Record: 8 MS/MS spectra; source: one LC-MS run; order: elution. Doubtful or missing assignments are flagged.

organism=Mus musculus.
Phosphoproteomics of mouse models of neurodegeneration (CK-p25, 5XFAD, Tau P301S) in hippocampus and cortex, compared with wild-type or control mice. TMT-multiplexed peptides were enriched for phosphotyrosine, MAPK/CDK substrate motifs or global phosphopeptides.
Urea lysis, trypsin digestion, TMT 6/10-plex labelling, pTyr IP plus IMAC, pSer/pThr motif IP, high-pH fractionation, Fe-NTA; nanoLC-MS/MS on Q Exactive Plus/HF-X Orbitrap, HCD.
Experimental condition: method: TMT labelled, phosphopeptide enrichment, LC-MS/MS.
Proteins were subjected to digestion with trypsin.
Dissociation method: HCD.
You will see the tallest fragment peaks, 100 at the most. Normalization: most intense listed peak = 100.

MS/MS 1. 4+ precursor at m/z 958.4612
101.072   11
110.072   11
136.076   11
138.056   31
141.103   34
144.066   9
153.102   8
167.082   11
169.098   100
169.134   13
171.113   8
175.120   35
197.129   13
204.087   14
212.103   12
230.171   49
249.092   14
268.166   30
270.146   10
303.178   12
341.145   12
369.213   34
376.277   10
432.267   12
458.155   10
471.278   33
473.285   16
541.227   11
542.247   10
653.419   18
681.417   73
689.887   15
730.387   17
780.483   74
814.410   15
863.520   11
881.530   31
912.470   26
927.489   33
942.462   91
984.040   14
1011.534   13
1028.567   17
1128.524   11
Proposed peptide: (tmt)-GPSPLVTM(ox)T(ph)PAVPAVTPVDEESSDGEPDQEAVQR
Assignment confidence: 0.80
Runners-up: (tmt)-GPSPLVTM(ox)TPAVPAVT(ph)PVDEESSDGEPDQEAVQR (0.05)
The fragments leave the site open.
Fragment assignments (top candidate): y1 (175.120); y2 (303.178); y4 (473.285); y6 (730.387); y8 (942.462); y10 (1128.524); b3 (471.278); b5 (681.417); b6 (780.483); b7 (881.530); b8 (1028.567); b7-H2O (863.520); a5 (653.419); internal PA-CO (141.103); internal PA (169.098); internal VP-CO (169.134); internal AV (171.113); internal VP (197.129); internal TM(ox) (249.092); internal PAV (268.166); internal PDQ (341.145); internal PAVT (369.213); internal PDQEA (541.227); immonium Q (101.072); tag ion (230.171)

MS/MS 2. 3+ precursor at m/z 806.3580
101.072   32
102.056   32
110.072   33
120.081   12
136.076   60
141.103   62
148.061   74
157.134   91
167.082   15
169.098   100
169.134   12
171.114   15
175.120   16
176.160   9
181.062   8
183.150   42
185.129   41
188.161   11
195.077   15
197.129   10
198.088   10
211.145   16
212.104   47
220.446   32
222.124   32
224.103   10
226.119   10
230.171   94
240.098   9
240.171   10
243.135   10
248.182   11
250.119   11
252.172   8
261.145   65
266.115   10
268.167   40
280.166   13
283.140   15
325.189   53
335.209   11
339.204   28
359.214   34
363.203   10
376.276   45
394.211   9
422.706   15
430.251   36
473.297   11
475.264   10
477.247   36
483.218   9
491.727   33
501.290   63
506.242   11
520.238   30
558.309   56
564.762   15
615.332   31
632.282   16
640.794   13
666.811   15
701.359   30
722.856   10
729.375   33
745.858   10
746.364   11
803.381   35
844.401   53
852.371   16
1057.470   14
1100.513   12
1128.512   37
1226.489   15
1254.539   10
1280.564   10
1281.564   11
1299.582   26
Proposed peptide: (tmt)-EAAGGNDSS(ph)GATS(ph)PINPAVALE
Assignment confidence: 0.55
Runners-up: (tmt)-EAAGGNDS(ph)SGATS(ph)PINPAVALE (0.40)
The fragments leave the site open.
Fragment assignments (top candidate): y1 (148.061); y2 (261.145); b1 (359.214); b2 (430.251); b3 (501.290); b4 (558.309); b5 (615.332); b6 (729.375); b7 (844.401); b11 (1226.489); y2-H2O (243.135); b10-H3PO4 (1057.470); b11-H3PO4 (1128.512); a3 (473.297); internal PAV (268.167); internal NPA (283.140); internal PIN (325.189); internal PAVA (339.204); immonium E (102.056); tag ion (230.171)

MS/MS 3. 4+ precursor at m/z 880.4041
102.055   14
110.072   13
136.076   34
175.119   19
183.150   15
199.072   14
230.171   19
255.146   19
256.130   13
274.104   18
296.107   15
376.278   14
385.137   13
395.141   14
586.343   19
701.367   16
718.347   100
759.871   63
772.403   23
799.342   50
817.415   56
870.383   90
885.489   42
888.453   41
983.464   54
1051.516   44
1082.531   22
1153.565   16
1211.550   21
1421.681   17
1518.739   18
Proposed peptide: (tmt)-SSS(ph)LDALVADSEGEGGSEPPIC(cam)YAVGSQSSPR
Assignment confidence: 0.35
Runners-up: (tmt)-SS(ph)SLDALVADSEGEGGSEPPIC(cam)YAVGSQSSPR (0.35); (tmt)-S(ph)SSLDALVADSEGEGGSEPPIC(cam)YAVGSQSSPR (0.20)
The fragments leave the site open.
Fragment assignments (top candidate): y1 (175.119); y7 (718.347); y8 (817.415); y9 (888.453); y10 (1051.516); y11 (1211.550); y13 (1421.681); y14 (1518.739); y14²⁺ (759.871); b5 (799.342); b6 (870.383); b7 (983.464); b8 (1082.531); b9 (1153.565); y2-NH3 (255.146); b4-H3PO4 (586.343); b5-H3PO4 (701.367); b6-H3PO4 (772.403); b7-H3PO4 (885.489); internal ADS (274.104); immonium E (102.055); immonium Y (136.076); tag ion (230.171)

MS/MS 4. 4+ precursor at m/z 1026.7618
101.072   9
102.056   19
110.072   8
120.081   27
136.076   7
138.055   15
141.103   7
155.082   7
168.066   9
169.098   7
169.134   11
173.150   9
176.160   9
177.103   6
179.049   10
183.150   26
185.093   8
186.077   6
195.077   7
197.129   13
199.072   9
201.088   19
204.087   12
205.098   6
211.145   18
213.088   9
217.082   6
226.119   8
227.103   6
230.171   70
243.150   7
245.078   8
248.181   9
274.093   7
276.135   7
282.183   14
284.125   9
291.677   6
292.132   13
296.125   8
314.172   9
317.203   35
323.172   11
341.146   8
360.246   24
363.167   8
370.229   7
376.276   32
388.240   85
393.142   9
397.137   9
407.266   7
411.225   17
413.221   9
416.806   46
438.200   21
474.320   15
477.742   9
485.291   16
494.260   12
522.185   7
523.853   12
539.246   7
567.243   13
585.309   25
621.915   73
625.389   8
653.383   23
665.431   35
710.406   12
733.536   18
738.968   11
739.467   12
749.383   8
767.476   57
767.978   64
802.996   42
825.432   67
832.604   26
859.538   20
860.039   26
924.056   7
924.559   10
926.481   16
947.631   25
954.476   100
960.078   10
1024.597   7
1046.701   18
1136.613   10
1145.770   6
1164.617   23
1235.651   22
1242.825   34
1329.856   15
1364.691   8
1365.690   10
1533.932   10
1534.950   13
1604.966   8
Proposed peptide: (tmt)-SAPPAGDEPLAETES(ph)ES(ph)EAELAGFSPVVDVK(tmt)K(tmt)
Assignment confidence: 0.50
Runners-up: (tmt)-SAPPAGDEPLAET(ph)ES(ph)ESEAELAGFSPVVDVK(tmt)K(tmt) (0.25); (tmt)-SAPPAGDEPLAET(ph)ESES(ph)EAELAGFSPVVDVK(tmt)K(tmt) (0.25)
The fragments leave the site open.
Fragment assignments (top candidate): y1 (376.276); y2 (733.536); y3 (832.604); y3²⁺ (416.806); y4 (947.631); y4²⁺ (474.320); y5 (1046.701); y5²⁺ (523.853); y6 (1145.770); y7 (1242.825); y7²⁺ (621.915); y8 (1329.856); y8²⁺ (665.431); y9²⁺ (738.968); y10 (1533.932); y10²⁺ (767.476); y11²⁺ (802.996); y12²⁺ (859.538); y13²⁺ (924.056); b1 (317.203); b2 (388.240); b3 (485.291); b5 (653.383); b6 (710.406); b7 (825.432); b8 (954.476); b10 (1164.617); b11 (1235.651); b12 (1364.691); b2-H2O (370.229); a2 (360.246); a5 (625.389); a8 (926.481); a10 (1136.613); internal AP-CO (141.103); internal AP (169.098); internal PV-CO (169.134); internal GF-CO (177.103); internal PL-CO (183.150); internal SP (185.093); internal PV (197.129); internal AE (201.088); internal GF (205.098); internal PL (211.145); internal DE-CO (217.082); internal PAG (226.119); internal EP (227.103); internal DE (245.078); internal AGF (276.135); internal PLA (282.183); internal GFS (292.132); internal LAE (314.172); internal PPAG (323.172); internal PAGD (341.146); internal AGFS (363.167); internal EPLA (411.225); internal PPAGD (438.200); internal PPAGDE (567.243); immonium E (102.056); immonium F (120.081); tag ion (230.171); y9²⁺ isotope (739.467); y10²⁺ isotope (767.978); y12²⁺ isotope (860.039); y13²⁺ isotope (924.559); b12 isotope (1365.690)

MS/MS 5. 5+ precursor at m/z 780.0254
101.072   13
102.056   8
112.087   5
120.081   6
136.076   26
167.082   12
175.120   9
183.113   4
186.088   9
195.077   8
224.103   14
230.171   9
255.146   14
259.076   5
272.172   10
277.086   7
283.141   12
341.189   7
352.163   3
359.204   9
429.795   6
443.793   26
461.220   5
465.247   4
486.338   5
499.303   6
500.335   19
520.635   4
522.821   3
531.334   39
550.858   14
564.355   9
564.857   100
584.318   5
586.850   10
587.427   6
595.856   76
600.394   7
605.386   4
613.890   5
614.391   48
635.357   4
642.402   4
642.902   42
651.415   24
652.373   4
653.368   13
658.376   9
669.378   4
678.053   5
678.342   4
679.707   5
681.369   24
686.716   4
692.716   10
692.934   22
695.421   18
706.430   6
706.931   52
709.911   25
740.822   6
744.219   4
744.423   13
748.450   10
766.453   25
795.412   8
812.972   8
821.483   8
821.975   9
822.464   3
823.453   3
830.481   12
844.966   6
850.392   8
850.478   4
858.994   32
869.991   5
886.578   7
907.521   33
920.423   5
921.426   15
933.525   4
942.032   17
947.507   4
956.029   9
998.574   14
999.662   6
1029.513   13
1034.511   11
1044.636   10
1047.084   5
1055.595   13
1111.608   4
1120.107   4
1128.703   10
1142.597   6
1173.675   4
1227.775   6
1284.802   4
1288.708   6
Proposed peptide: (tmt)-K(tmt)IGELEVGQM(ox)ENIS(ph)PGQIIDEPIRPVNIPR
Assignment confidence: 0.99
Fragment assignments: y1 (175.120); y2 (272.172); y4 (499.303); y6 (695.421); y9²⁺ (531.334); y10²⁺ (595.856); y11²⁺ (653.368); y12²⁺ (709.911); y13²⁺ (766.453); y14²⁺ (830.481); y15²⁺ (858.994); y16²⁺ (907.521); b1 (587.427); b4 (886.578); b4²⁺ (443.793); b5 (999.662); b5²⁺ (500.335); b6 (1128.703); b6²⁺ (564.857); b7 (1227.775); b7²⁺ (614.391); b8 (1284.802); b8²⁺ (642.902); b9²⁺ (706.931); b11²⁺ (844.966); y2-NH3 (255.146); y9-NH3 (1044.636); y9-NH3²⁺ (522.821); y10-NH3 (1173.675); y10-H2O²⁺ (586.850); y11-NH3 (1288.708); y14-H2O²⁺ (821.483); y14-NH3²⁺ (821.975); y15-NH3²⁺ (850.478); y17-H3PO4²⁺ (942.032); y18-H3PO4²⁺ (998.574); y19-H3PO4²⁺ (1055.595); y20-H3PO4²⁺ (1120.107); b7-H2O²⁺ (605.386); internal GQ (186.088); internal M(ox)E-H2O (259.076); internal M(ox)E (277.086); internal PGQ (283.141); immonium Q (101.072); immonium E (102.056); immonium R-NH3 (112.087); tag ion (230.171)

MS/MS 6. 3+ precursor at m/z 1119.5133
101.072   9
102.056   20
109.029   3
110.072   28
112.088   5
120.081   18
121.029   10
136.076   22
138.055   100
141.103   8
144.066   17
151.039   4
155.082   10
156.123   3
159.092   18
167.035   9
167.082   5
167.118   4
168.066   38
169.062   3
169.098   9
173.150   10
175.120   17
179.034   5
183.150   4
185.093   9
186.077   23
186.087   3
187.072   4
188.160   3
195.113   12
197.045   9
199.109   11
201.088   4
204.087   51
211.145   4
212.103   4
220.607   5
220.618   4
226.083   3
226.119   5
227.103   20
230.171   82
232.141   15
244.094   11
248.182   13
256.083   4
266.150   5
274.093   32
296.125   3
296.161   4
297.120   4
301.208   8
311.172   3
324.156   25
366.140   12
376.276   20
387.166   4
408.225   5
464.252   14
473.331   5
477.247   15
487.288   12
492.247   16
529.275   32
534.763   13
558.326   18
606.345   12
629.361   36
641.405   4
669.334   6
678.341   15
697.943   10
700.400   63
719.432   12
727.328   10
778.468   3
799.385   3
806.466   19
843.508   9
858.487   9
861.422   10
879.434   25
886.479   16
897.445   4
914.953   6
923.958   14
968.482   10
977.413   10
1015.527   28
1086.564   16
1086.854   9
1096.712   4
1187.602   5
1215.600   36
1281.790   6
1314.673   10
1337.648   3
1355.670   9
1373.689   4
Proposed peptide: (tmt)-AWAAAWEAEVPPEPAPPAAAS(ph)PPSS(ph)PAEGR
Assignment confidence: 0.85
Runners-up: (tmt)-AWAAAWEAEVPPEPAPPAAAS(ph)PPS(ph)SPAEGR (0.10)
The fragments leave the site open.
Fragment assignments (top candidate): y1 (175.120); y2 (232.141); y5 (529.275); y9 (977.413); b1 (301.208); b2 (487.288); b3 (558.326); b4 (629.361); b5 (700.400); b6 (886.479); b7 (1015.527); b8 (1086.564); b9 (1215.600); b10 (1314.673); y9-H3PO4 (879.434); y15-H3PO4²⁺ (727.328); a6 (858.487); a9 (1187.602); parent-H3PO4³⁺ (1086.854); internal PAP (266.150); internal PAAA (311.172); internal PPE (324.156); internal AWE (387.166); internal PPAAA (408.225); internal PPEPA (492.247); immonium E (102.056); immonium R-NH3 (112.088); immonium W (159.092); tag ion (230.171)

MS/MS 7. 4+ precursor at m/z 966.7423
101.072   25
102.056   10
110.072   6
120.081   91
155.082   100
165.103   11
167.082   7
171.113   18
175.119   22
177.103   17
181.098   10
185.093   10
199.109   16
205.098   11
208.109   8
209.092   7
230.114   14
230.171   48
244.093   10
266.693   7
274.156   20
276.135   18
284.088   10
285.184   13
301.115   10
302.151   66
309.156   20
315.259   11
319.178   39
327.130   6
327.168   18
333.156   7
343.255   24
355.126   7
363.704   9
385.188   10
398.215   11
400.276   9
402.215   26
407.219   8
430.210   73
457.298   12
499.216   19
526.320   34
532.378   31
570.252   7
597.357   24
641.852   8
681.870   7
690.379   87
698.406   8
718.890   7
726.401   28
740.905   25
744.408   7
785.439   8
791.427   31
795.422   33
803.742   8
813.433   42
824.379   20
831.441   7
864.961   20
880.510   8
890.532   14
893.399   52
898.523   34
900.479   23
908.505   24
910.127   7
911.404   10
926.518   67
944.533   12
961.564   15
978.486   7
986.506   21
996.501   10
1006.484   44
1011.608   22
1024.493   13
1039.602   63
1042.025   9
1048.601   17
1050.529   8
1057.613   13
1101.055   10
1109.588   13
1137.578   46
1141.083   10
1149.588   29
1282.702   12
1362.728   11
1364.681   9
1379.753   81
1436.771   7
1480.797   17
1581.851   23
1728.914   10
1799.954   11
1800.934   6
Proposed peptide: (tmt)-LGGS(ph)AESLIPGFQPTQGDAFTTPSFSAGTAEK(tmt)R
Assignment confidence: 0.99
Fragment assignments: y1 (175.119); y2 (532.378); y2²⁺ (266.693); y6 (890.532); y7 (961.564); y8 (1048.601); y10 (1282.702); y10²⁺ (641.852); y11 (1379.753); y11²⁺ (690.379); y12 (1480.797); y12²⁺ (740.905); y13 (1581.851); y13²⁺ (791.427); y14 (1728.914); y14²⁺ (864.961); y15 (1799.954); y15²⁺ (900.479); y17²⁺ (986.506); y18²⁺ (1050.529); y19²⁺ (1101.055); y20²⁺ (1149.588); b1 (343.255); b2 (400.276); b3 (457.298); b6 (824.379); b7 (911.404); b8 (1024.493); b9 (1137.578); y7-NH3 (944.533); y11-NH3 (1362.728); y11-NH3²⁺ (681.870); y18-NH3²⁺ (1042.025); b4-H3PO4 (526.320); b5-H3PO4 (597.357); b6-H3PO4 (726.401); b7-H3PO4 (813.433); b7-H2O (893.399); b8-H3PO4 (926.518); b8-H2O (1006.484); b9-H3PO4 (1039.602); a1 (315.259); a8 (996.501); a9 (1109.588); internal PG (155.082); internal PS-H2O (167.082); internal PT-CO (171.113); internal GF-CO (177.103); internal PT-H2O (181.098); internal PS (185.093); internal PT (199.109); internal GF (205.098); internal TQ (230.114); internal GDA (244.093); internal FQ (276.135); internal QGD (301.115); internal PGF (302.151); internal QPT-H2O (309.156); internal QPT (327.168); internal GFQ (333.156); internal PGFQ (430.210); internal PTQGD (499.216); internal PTQGDA (570.252); immonium Q (101.072); immonium E (102.056); immonium F (120.081); tag ion (230.171)

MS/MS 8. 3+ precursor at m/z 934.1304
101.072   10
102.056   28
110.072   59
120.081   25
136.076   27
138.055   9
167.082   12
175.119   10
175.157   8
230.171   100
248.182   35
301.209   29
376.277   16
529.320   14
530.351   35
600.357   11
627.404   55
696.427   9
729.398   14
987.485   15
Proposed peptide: (tmt)-AVEAEEELTVAYGYDHS(ph)PPGK(tmt)
Assignment confidence: 0.85
Fragment assignments: y1 (376.277); y3 (530.351); y4 (627.404); b1 (301.209); b3 (529.320); b4 (600.357); b5 (729.398); b7 (987.485); y5-H3PO4 (696.427); immonium E (102.056); immonium H (110.072); immonium Y (136.076); tag ion (230.171)